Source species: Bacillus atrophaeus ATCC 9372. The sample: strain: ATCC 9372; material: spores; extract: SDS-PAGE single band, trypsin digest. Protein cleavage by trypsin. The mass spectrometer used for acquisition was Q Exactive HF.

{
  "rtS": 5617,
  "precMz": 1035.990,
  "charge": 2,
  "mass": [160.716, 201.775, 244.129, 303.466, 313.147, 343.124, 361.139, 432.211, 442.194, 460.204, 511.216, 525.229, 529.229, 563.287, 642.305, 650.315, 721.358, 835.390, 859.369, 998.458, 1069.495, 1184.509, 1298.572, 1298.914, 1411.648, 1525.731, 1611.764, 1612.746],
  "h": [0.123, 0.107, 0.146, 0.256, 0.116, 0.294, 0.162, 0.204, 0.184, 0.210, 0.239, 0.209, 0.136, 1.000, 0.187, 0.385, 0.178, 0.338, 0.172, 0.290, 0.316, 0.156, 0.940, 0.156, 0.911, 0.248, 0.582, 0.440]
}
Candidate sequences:
* SESGVSIINDAYNASPTSMK (secure, 99%)
PTMs: none
Calculated mass: 2069.9575 Da
Explained intensity: 74%
Backbone bonds with an ion: 11 of 19
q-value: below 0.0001
Organism: Bacillus atrophaeus
Observed mass: 2069.965 Da
Residues the ladder does not order: S1-G4, S6-I7, P16-K20
Annotation: 563.287 y5 | 1298.572 y12 | 1411.648 y13 | 1611.764 y15 | 650.315 y6 | 835.390 y8 | 1069.495 y10 | 343.124 b4-H2O | 998.458 y9 | 460.204 b5 | 642.305 b7-H2O | 442.194 b5-H2O | 721.358 y7 | 361.139 b4 | 1184.509 y11 | 244.129 internal SGV | 529.229 b6-H2O